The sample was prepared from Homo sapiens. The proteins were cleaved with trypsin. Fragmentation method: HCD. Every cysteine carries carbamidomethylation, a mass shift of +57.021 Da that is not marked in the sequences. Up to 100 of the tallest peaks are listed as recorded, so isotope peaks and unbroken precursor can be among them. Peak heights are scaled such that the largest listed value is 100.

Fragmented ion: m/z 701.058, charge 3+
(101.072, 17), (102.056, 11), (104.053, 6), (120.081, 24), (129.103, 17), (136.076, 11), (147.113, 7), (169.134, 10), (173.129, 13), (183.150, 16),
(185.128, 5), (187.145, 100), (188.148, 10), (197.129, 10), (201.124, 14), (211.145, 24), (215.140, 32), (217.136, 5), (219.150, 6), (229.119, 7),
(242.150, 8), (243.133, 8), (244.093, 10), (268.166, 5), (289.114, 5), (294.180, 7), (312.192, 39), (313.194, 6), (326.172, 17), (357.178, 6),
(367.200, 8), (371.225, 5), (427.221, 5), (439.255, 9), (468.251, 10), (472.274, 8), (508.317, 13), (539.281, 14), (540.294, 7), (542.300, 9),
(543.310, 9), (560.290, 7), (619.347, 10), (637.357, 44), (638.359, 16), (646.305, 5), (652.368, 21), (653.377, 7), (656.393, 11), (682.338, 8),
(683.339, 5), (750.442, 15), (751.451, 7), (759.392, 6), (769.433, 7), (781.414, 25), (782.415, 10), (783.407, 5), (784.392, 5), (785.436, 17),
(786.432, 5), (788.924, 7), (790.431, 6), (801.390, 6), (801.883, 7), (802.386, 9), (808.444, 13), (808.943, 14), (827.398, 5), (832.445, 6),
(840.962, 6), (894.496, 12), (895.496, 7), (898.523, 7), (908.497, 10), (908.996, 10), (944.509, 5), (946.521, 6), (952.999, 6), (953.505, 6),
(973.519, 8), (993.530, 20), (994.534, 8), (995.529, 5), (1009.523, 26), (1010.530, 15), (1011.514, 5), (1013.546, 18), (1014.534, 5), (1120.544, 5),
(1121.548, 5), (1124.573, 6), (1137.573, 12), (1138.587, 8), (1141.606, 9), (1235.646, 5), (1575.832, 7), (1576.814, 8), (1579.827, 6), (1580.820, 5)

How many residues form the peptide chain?
A total of 19 residues.

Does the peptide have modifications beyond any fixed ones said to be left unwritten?
No, nothing to report.

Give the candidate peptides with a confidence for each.
TIPLTPVEIQDLELATGYK
ID confidence: 99%

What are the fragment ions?
| m/z | ion |
|---|---|
| 187.15 | a2 |
| 637.36 | int. PLTPVE |
| 312.19 | b3 |
| 215.14 | b2 |
| 1009.52 | y9 |
| 781.41 | y7 |
| 652.37 | y6 |
| 101.07 | immonium Q |
| 326.17 | int. PVE |
| 129.10 | y1-H2O |
| 638.36 | int. PLTPVE 13C |
| 1010.53 | y9 13C |
| 539.28 | y5 |
| 508.32 | b5-H2O |
| 894.50 | y8 |
| 1137.57 | y10 |
| 102.06 | immonium E |
| 136.08 | immonium Y |
| 197.13 | b2-H2O |
| 468.25 | y4 |
| 188.15 | a2 13C |
| 782.42 | y7 13C |
| 439.26 | int. PVEI |
| 682.34 | int. PVEIQD |
| 367.20 | y3 |
| 1575.83 | y14 |
| 653.38 | y6 13C |
| 895.50 | y8 13C |
| 147.11 | y1 |
| 560.29 | y10-H2O^2+ |
| 294.18 | b3-H2O |
| 313.19 | b3 13C |
| 357.18 | int. IQD |
| 427.22 | int. TPVE |
| 1120.54 | y10-NH3 |
| 683.34 | int. PVEIQD 13C |
| 1121.55 | y10-NH3 13C |

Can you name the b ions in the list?
b2 and b3.

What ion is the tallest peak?
The peak at m/z 187.145 belongs to a2, i.e. the first 2 residues (TI), charge 1+, minus CO.

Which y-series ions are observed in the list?
y1, y3, y4, y5, y6, y7, y8, y9, y10 and y14.